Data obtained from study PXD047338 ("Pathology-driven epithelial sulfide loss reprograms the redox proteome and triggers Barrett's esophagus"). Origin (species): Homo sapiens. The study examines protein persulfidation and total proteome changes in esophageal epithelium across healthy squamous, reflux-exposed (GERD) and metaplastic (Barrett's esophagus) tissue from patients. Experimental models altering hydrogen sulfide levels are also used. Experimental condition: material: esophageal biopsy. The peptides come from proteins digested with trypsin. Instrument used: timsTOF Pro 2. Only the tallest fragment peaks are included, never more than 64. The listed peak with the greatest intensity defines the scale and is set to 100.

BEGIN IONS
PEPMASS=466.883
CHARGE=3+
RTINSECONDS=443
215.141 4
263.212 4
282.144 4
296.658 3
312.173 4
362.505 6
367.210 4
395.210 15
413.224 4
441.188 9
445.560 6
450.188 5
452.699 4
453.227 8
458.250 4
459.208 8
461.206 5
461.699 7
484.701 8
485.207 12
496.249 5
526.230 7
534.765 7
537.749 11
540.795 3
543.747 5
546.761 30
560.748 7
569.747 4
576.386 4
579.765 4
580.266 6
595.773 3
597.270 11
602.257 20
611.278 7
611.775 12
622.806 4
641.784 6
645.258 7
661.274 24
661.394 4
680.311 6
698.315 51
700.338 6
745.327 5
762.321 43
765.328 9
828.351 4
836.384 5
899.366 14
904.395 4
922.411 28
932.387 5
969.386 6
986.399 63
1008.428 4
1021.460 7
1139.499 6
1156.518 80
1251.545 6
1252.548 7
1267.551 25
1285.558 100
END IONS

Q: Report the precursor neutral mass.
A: In daltons, 1397.627, from (m/z − 1.00728) × 3.

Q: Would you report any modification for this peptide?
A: Yes. On the peptide: oxidation on M10.

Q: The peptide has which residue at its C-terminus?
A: The residue is arginine (R).

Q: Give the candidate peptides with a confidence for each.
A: LEAVSHTSDM[Oxidation]HR
P(correct): 99%

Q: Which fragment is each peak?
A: 1285.56 y11 | 1156.52 y10 | 986.40 y8 | 698.32 y6-CH4SO | 762.32 y6 | 922.41 b9-H2O | 1267.55 y11-H2O | 661.27 y5 | 395.21 y3-CH4SO | 899.37 y7 | 597.27 y5-CH4SO | 441.19 y7-H2O(2+) | 459.21 y3 | 484.70 y8-H2O(2+) | 1139.50 y10-NH3 | 969.39 y8-NH3 | 450.19 y7(2+) | 461.21 precursor-NH3(3+) | 215.14 a2 | 312.17 y2 | 569.75 y10-H2O(2+)